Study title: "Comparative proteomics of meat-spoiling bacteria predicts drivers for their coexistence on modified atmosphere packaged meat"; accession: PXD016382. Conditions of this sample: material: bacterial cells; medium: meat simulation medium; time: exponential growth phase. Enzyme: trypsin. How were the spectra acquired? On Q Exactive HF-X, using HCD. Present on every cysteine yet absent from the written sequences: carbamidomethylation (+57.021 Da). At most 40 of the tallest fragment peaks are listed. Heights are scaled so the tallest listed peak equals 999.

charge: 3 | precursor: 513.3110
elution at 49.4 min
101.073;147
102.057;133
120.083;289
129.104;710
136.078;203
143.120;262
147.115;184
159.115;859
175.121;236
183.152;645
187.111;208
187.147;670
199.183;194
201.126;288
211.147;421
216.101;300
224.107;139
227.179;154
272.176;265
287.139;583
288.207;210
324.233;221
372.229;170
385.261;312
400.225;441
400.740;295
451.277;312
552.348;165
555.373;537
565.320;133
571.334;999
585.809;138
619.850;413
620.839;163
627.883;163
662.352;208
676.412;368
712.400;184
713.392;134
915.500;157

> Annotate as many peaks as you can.
imm. E (102.057), a2 (159.115), y1 (175.121), b2 (187.111), y2 (288.207), internal-PIL (324.233), y3-NH3 (400.225), y7 2+ (400.740), y12 3+ (451.277), internal-PILLD (552.348), y10 2+ (571.334), y11 2+ (627.883), y12 2+ (676.412), y8 (915.500)

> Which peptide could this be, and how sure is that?
SVPILLDTKGPEIR (confident)